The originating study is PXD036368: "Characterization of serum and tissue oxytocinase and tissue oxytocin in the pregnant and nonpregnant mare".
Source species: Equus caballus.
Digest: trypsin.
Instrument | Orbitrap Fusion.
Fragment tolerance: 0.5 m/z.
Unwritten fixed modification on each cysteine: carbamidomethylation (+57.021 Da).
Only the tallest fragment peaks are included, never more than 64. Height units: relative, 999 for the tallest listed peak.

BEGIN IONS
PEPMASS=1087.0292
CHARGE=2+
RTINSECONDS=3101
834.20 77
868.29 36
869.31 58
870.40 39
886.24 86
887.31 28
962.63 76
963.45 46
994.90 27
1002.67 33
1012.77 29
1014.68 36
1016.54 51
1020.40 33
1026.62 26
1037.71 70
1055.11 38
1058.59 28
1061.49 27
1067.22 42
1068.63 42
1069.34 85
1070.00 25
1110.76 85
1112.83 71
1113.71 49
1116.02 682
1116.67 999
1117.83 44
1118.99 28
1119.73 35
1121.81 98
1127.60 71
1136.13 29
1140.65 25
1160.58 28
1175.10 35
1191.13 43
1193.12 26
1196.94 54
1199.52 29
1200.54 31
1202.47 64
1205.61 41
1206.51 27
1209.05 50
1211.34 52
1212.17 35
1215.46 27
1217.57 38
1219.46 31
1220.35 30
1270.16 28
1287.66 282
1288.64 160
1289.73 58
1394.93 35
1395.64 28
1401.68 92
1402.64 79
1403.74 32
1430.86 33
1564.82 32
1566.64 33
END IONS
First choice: TM(+15.99)ADSSYNPEVQNILSFLK (99%)
PTMs: oxidation on M2
Mass error: +1.4 ppm
Backbone bonds with an ion: 6 of 18
From protein: FERM domain containing kindlin 2 (FERMT2, A0A9L0S7S8)
Residues: 557-575
Assigned peaks:
* 962.63 = y8+
* 1061.49 = y9+
* 1287.66 = y11+
* 1401.68 = y12+
* 1564.82 = y13+
* 886.24 = b8+
* 1211.34 = b11+
* 1566.64 = b14+
* 868.29 = b8-H2O+
* 869.31 = b8-NH3+
* 870.40 = b8-NH3+ iso1
* 887.31 = b8+ iso1
* 963.45 = y8+ iso1
* 1212.17 = b11+ iso1
* 1288.64 = y11+ iso1
* 1402.64 = y12+ iso1